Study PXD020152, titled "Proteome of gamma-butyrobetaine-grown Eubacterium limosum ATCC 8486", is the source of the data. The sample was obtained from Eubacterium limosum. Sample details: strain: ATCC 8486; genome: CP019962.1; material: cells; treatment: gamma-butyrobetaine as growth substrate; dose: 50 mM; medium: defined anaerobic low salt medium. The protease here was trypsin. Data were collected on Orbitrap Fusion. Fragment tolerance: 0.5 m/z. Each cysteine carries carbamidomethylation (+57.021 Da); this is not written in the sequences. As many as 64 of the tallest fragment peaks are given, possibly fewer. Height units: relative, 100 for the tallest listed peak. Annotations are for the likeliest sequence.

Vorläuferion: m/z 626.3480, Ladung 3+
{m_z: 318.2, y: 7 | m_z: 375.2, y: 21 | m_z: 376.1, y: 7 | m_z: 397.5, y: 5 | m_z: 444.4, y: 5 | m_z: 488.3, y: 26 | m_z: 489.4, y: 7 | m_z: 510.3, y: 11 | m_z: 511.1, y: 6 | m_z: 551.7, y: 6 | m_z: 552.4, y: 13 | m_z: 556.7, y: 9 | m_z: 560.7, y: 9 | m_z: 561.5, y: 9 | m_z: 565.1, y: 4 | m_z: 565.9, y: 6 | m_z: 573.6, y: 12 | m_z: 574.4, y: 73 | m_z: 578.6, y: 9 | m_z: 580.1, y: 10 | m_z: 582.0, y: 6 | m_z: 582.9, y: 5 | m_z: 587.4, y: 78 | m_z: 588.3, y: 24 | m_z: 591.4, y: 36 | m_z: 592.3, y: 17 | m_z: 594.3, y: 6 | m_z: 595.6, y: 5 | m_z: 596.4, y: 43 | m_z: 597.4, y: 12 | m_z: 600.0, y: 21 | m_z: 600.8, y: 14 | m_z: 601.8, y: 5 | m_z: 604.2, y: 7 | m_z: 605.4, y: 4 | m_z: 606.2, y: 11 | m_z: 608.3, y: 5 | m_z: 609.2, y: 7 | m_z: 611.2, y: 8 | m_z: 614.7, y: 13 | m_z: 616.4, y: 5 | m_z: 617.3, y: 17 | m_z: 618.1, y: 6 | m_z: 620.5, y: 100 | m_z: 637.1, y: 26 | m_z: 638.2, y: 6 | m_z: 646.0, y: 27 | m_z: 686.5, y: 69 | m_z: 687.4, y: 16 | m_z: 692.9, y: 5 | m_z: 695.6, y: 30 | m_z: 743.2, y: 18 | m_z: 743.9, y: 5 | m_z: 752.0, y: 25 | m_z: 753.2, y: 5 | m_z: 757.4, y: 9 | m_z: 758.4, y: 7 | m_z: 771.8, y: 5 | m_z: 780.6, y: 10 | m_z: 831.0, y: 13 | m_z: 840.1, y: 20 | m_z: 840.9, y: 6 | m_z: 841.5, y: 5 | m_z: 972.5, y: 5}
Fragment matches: 318.2 (y4), 375.2 (y5 +G), 488.3 (y6 +I), 587.4 (y7 +V), 686.5 (y8 +V), 757.4 (y9 +A), 972.5 (y11 +NT), 840.1 (y18^2), 608.3 (b6), 510.3 (b10^2), 596.4 (b12^2 +TA), 646.0 (b13^2 +V), 695.6 (b14^2 +V), 780.6 (b16^2 +IG), 591.4 (b6-NH3), 743.2 (b15-H2O^2), 560.7 (b11^2 or y18^3), 752.0 (b15^2 or y16-H2O^2), 620.5 (p-H2O^3), 376.1 (y5 13C), 489.4 (y6 13C), 588.3 (y7 13C), 592.3 (b6-NH3 13C)
ID: VVGTHNPSLNTAVVIGGGGK (confident)
Modifications: none | Chemical formula: C81H137N25O26 | Monoisotopic mass: 1876.0167 Da | Mass error: +2.9 ppm | Backbone bonds with an ion: 10 of 19 | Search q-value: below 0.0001 | Measured neutral mass: 1876.022 Da